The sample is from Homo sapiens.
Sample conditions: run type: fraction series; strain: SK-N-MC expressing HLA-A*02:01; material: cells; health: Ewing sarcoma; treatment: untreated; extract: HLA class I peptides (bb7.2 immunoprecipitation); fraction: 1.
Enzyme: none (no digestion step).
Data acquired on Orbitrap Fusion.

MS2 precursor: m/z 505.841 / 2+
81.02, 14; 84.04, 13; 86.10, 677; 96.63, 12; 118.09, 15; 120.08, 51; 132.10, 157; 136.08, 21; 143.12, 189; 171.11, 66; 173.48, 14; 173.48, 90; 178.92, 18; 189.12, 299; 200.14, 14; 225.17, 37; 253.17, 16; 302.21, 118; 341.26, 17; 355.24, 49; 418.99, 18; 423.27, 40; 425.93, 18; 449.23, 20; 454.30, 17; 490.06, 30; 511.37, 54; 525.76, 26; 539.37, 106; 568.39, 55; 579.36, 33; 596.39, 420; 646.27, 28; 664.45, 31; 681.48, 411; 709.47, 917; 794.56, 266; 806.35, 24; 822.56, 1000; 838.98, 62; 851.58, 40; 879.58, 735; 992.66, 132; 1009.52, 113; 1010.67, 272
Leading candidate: RLVAVGLLGI
Confidence: 0.99
Also possible: none close
Modified residues: none
Explained intensity: 85%
Cleavages seen: 5 of 9
Protein match: Serum paraoxonase/arylesterase 2 (PON2, Q15165)
Residues: 3-12
Labelled peaks:
b8	822.56
b7	709.47
b9	879.58
immonium L/I	86.10
b6	596.39
a7	681.48
y2	189.12
prec	1010.67
a8	794.56
y1	132.10
y3	302.21
b5	539.37
y2-H2O	171.11
a6	568.39
a5	511.37
b7^2	355.24
a9	851.58
b4-NH3	423.27
b6-NH3	579.36
a3	341.26
b2-NH3	253.17